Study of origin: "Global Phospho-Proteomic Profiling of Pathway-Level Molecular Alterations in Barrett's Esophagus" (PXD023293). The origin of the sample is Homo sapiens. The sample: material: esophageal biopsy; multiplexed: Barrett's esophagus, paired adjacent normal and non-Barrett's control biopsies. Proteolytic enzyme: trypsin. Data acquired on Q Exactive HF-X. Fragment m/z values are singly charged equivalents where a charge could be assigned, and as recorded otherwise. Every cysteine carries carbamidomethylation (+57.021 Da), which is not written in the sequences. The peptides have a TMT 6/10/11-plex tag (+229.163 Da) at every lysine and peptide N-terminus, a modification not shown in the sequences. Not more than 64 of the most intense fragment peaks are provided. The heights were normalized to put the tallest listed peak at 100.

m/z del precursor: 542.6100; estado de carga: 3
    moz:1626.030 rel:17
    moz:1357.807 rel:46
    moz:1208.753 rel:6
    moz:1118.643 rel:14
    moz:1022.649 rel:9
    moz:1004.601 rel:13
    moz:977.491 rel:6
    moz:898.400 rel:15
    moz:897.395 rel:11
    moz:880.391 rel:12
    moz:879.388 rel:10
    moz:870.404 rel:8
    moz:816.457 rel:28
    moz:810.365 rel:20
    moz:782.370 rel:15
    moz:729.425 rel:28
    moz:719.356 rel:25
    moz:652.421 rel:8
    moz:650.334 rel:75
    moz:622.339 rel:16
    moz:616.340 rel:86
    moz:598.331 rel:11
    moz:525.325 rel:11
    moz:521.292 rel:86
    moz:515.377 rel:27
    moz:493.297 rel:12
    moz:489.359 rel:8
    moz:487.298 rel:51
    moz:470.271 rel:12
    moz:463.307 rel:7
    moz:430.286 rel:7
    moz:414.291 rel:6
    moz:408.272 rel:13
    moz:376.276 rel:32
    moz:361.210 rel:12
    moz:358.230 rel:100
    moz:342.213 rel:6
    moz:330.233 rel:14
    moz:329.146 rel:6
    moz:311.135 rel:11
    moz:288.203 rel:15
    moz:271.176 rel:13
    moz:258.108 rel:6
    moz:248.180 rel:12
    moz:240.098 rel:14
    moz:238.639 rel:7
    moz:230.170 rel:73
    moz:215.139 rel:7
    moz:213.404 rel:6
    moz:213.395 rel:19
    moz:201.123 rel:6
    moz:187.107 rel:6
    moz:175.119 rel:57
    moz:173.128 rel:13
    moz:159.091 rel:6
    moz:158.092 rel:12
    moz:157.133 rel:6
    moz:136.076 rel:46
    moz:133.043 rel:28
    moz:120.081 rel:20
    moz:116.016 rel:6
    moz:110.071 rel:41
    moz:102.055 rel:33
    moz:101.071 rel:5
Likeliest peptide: QYECSLEQALR
Confidence: 0.99
Molecular formula: C66[13C]4H113N18[15N]O23S | Monoisotopic mass: 1624.8082 Da | Precursor mass error: -0.0 ppm | Cleavages seen: 9 of 10 | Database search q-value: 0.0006 | Species: Homo sapiens | Precursor neutral mass: 1624.808 Da
Annotation: 175.119 = y1 | 288.203 = y2 | 487.298 = y4 | 616.340 = y5 | 729.425 = y6 | 816.457 = y7 | 358.230 = b1 | 521.292 = b2 | 650.334 = b3 | 810.365 = b4 | 897.395 = b5 | 158.092 = y1-NH3 | 271.176 = y2-NH3 | 342.213 = y3-NH3 | 470.271 = y4-NH3 | 598.331 = y5-H2O | 879.388 = b5-H2O | 330.233 = a1 | 493.297 = a2 | 622.339 = a3 | 782.370 = a4 | 173.128 = SL-CO internal | 201.123 = SL internal | 240.098 = EQ-H2O internal | 258.108 = EQ internal | 311.135 = EQA-H2O internal | 329.146 = EQA internal | 101.071 = imm(Q) | 102.055 = imm(E) | 133.043 = imm(C(cam)) | 136.076 = imm(Y) | 230.170 = cleaved tag